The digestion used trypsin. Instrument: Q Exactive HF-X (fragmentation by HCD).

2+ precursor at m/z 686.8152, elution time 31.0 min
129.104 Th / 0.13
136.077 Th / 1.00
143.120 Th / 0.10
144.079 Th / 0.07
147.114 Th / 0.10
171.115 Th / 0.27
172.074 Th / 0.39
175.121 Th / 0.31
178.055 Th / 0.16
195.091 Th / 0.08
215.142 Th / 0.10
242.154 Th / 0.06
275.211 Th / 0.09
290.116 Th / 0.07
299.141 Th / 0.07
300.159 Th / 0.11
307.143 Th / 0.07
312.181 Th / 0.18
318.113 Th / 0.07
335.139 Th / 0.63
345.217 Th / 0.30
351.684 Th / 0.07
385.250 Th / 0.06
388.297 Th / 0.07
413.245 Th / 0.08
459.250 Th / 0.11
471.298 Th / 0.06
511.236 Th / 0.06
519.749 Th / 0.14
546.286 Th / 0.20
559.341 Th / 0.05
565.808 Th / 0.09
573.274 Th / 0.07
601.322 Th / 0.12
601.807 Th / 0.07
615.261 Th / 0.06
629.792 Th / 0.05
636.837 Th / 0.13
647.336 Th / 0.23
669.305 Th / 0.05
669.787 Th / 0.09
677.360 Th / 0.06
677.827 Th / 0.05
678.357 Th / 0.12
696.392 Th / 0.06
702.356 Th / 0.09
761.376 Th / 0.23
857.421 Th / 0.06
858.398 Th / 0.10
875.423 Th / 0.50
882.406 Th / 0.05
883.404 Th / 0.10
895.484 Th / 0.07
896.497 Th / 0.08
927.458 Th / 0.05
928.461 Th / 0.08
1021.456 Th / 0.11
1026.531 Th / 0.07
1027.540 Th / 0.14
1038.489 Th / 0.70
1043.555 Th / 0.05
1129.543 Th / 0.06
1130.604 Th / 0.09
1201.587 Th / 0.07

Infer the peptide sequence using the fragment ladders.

Taking the precursor at m/z 686.8152 with its charge of 2+, we get a neutral mass of 1371.616 Da.

Reading the y ions from the C-terminus, with water plus a proton (19.018) as the start:
y1 175.121: +156.103 = R
y2 312.181: +137.060 = H
y3 459.250: +147.069 = F
y4 546.286: +87.036 = S
y5 647.336: +101.050 = T
y6 761.376: +114.040 = N
y7 875.423: +114.047 = N
y8 1038.489: +163.066 = Y
Gap between the last y ion and the whole peptide (MH+): 334.13 = an unread stretch

b fragments, read from the N-terminus, starting with one proton (1.007):
b2 172.074: +171.067 = perhaps G + N (order unknown)
b3 335.139: +163.065 = Y

Combined: [171.067]YYNNTSFHR. These steps give only the mass of each gap.

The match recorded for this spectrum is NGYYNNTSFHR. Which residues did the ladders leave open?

Gap 171.067 -> NG (171.064)
Its calculated mass is 1371.596 Da, and the precursor gives 1371.616.

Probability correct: 0.99
Interpreted peaks: 136.077 is imm Y, 1038.489 is y8, 335.139 is b3, 875.423 is y7, 172.074 is b2, 175.121 is y1, 761.376 is y6, 647.336 is y5, 546.286 is y4, 312.181 is y2, 519.749 is y8²⁺, 459.250 is y3, 1021.456 is y8-NH3, 858.398 is y7-NH3, 144.079 is a2, 307.143 is a3, 318.113 is b3-NH3, 511.236 is y8-NH3²⁺, 629.792 is y10²⁺